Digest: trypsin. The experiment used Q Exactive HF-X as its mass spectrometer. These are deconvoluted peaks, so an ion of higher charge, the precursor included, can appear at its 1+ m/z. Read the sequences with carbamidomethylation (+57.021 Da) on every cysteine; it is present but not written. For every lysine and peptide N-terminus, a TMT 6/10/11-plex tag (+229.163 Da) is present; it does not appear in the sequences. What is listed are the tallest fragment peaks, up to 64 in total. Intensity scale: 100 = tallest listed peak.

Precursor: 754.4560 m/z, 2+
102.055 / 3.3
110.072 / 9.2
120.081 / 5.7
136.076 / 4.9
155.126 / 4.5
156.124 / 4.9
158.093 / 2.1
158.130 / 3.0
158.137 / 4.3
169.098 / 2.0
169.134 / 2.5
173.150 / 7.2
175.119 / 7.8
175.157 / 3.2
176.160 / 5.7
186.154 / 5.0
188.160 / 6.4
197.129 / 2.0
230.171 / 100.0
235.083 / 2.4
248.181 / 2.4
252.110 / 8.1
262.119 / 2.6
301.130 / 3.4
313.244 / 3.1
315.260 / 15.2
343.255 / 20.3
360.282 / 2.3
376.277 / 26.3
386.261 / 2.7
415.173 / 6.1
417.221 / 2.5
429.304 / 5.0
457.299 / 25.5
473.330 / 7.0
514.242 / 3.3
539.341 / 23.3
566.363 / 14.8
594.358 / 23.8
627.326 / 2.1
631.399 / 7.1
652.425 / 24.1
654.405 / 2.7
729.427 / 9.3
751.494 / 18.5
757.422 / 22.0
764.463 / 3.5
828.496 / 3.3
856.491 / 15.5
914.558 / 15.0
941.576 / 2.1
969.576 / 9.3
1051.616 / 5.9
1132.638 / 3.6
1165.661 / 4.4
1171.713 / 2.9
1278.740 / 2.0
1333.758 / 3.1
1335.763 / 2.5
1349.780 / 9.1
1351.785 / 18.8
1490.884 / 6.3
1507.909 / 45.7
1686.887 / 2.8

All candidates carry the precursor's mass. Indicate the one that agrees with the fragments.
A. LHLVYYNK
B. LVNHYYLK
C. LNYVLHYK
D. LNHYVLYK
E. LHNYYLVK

Choose D, LNHYVLYK. Matched ions (b and y): 4 for A, 6 for B, 8 for C, 14 for D and 8 for E.

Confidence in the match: very high, 99%
Peak identities: H immonium (110.07), Y immonium (136.08), whole tag (230.17), NH internal (252.11), HY internal (301.13), a1 (315.26), b1 (343.26), y1 (376.28), NHY internal (415.17), a2 (429.30), b2 (457.30), NHYV internal (514.24), y2 (539.34), a3 (566.36), b3 (594.36), y3 (652.43), a4 (729.43), y4 (751.49), b4 (757.42), a5 (828.50), b5 (856.49), y5 (914.56), a6 (941.58), b6 (969.58), y6 (1051.62), b7 (1132.64), y7 (1165.66), p (1507.91)